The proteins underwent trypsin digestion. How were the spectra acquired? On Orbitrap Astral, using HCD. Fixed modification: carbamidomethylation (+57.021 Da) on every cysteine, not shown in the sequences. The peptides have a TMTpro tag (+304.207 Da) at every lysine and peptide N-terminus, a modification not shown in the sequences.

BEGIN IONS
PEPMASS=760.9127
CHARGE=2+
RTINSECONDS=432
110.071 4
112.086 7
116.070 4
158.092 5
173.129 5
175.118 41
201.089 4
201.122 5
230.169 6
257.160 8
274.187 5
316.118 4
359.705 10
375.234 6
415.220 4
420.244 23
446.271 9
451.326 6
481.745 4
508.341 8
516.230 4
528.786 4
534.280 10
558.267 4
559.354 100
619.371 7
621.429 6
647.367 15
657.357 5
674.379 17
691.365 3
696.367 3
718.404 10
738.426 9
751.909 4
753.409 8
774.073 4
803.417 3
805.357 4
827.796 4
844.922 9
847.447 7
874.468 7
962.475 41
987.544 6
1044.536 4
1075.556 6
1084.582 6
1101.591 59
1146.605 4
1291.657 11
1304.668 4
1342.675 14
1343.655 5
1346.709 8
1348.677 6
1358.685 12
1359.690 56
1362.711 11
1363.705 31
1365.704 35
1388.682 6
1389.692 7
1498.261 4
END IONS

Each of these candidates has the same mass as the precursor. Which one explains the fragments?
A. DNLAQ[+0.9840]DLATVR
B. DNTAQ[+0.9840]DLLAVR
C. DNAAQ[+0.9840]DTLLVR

Answer: A
Count the b and y ions that match: 19 for A, 7 for B and 7 for C.

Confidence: firm, 99%
Fragment matches:
* 112.086 = R-NH3 immonium
* 158.092 = y1-NH3
* 173.129 = internal TV-CO
* 175.118 = y1
* 201.122 = internal TV
* 257.160 = y2-NH3
* 274.187 = y2
* 375.234 = y3
* 420.244 = b1
* 446.271 = y4
* 534.280 = b2
* 559.354 = y5
* 619.371 = a3
* 647.367 = b3
* 657.357 = y6-NH3
* 674.379 = y6
* 718.404 = b4
* 751.909 = precursor-H2O++
* 803.417 = y7
* 847.447 = b5
* 874.468 = y8
* 962.475 = b6
* 987.544 = y9
* 1075.556 = b7
* 1101.591 = y10
* 1146.605 = b8
* 1346.709 = b10